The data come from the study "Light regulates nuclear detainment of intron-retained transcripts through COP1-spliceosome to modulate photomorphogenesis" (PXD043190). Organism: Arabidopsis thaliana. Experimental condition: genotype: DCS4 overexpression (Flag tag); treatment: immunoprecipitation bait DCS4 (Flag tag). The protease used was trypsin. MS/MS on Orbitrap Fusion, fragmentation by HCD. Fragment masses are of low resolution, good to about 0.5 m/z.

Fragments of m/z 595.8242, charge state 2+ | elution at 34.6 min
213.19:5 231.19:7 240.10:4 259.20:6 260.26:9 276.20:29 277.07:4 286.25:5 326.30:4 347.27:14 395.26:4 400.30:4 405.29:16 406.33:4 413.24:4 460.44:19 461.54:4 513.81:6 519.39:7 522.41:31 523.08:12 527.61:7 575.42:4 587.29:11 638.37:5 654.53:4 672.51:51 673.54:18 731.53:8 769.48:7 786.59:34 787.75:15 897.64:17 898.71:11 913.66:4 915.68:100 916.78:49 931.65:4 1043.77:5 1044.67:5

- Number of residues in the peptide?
  A total of 10 residues.

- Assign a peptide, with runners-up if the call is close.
  FKENPDLSLK
Probability correct: 99%

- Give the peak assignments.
  915.68 [y(8)], 672.51 [y(6)], 916.78 [y(8) iso1], 786.59 [y(7)], 522.41 [y(9)(2+)], 276.20 [b(2)], 460.44 [y(4)], 673.54 [y(6) iso1], 897.64 [y(8)-H2O], 405.29 [b(3)], 787.75 [y(7) iso1], 347.27 [y(3)], 523.08 [b(9)(2+)], 898.71 [y(8)-H2O iso1], 260.26 [y(2)], 731.53 [b(6)], 769.48 [y(7)-NH3], 519.39 [b(4)], 259.20 [b(2)-NH3], 1044.67 [b(9)], 1043.77 [y(9)], 575.42 [y(5)], 931.65 [b(8)], 913.66 [b(8)-H2O], 461.54 [y(4) iso1], 654.53 [y(6)-H2O], 406.33 [b(3) iso1]

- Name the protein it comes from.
  ATP-dependent RNA helicase DEAH11, chloroplastic (At4g01020, P0CE10), residues 1699 to 1708; the same sequence is also encoded elsewhere (other genes: 7).

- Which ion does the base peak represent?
  It is y(8) at m/z 915.68: the last 8 residues (ENPDLSLK), charge 1+.

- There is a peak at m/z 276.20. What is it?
  m/z 276.20, ion b(2), the first 2 residues (FK), charge 1+.

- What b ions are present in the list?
  b2, b3, b4, b6, b8 and b9.